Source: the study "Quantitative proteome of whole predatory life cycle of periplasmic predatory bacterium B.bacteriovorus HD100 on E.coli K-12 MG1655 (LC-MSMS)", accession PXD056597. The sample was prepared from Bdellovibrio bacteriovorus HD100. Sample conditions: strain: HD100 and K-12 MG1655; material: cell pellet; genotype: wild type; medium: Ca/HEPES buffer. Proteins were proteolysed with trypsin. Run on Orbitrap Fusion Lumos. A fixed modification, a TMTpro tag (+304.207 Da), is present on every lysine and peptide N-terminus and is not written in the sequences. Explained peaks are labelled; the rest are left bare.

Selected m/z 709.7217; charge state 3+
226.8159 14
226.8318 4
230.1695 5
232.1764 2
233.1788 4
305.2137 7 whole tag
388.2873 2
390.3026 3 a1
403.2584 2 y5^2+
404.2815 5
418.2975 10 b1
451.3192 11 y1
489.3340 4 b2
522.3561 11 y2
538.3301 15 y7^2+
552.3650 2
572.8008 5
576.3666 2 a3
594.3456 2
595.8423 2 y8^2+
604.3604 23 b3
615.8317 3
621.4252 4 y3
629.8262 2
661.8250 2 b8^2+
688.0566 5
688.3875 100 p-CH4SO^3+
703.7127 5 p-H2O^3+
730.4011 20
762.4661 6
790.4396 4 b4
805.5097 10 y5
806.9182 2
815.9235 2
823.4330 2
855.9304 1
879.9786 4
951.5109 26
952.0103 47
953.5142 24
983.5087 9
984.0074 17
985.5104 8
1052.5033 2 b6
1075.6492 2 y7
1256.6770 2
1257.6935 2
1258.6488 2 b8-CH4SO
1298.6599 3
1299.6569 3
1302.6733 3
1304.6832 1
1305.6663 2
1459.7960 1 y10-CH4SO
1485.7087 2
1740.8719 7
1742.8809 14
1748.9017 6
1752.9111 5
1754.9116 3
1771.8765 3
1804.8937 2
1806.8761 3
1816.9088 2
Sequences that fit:
#1 LADWM(+15.99)DRNPSVAK - 99%
Calculated mass: 2126.1440 Da; Explained intensity: 44%; Cleavages seen: 10 of 12; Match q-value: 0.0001; From protein: DNA gyrase subunit B (gyrB, Q6MRR8); Position in protein: 361-373; Protein's organism: Bdellovibrio bacteriovorus; Neutral mass: 2126.143 Da; Residues the ladder does not order: R7-N8, P9-S10